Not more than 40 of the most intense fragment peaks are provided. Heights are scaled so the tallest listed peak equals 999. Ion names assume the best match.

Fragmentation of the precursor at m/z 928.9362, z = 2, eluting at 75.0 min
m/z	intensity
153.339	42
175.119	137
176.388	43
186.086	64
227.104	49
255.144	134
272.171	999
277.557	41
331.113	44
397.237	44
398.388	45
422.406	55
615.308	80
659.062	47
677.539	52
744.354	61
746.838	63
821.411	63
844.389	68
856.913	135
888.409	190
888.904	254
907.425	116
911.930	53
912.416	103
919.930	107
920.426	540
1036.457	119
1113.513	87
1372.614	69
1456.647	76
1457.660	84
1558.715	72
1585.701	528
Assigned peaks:
175.12	y1
272.17	y2
821.41	y7
1113.51	y9
615.31	b5
744.35	b6
907.43	b7
1036.46	b8
1456.65	b12
1585.70	b13
255.14	y2-17
919.93	prec-18^2+
920.43	prec-17^2+
227.10	internal EP
1457.66	b12 isotope
ID: RLSEEEYEYTGVEPR, probability 0.99
Molecular formula: C80H121N21O30
Calculated mass: 1855.8588 Da
Matched intensity: 68%
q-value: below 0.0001
Protein match: citrate synthase (unknown stereospecificity) (gltA, O66541)

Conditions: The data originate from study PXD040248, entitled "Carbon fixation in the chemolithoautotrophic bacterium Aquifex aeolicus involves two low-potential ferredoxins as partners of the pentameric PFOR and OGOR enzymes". The sample material stems from Aquifex aeolicus. The protein sample was treated with trypsin for digestion. Which instrument and fragmentation? Q Exactive and HCD.